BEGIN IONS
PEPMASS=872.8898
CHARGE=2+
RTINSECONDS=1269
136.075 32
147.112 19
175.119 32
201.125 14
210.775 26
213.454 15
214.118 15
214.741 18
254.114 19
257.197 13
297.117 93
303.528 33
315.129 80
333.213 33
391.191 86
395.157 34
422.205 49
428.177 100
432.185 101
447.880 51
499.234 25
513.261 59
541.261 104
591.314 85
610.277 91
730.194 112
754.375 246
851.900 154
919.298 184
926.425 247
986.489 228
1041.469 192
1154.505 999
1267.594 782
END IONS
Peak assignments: y1+ +R 175.119 | y3+ +SE 391.191 | y5+ +TV 591.314 | y6+ +Y 754.375 | y8+ +GD 926.425 | y10+ +NN 1154.505 | y11+ +L 1267.594 | b3+ +EAN 315.129 | b3-H2O+ 297.117 | internal TV 201.125 | Imm-Y 136.075
Possible sequences: {"EANYLNNGDYTVSER": "99%"}
Modified residues: none | Chemical formula: C73H109N21O29 | Calculated monoisotopic mass: 1743.7700 Da | Error: -2.8 ppm | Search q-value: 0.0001

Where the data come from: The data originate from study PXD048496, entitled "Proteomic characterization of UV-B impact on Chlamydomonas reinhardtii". Organism of origin: Chlamydomonas reinhardtii. The sample: material: cells, membrane-enriched pellet; treatment: control (UV-B blocked); time: 16 h; medium: High Salt Medium. The peptides come from proteins digested with trypsin. Spectrometer: Q Exactive HF.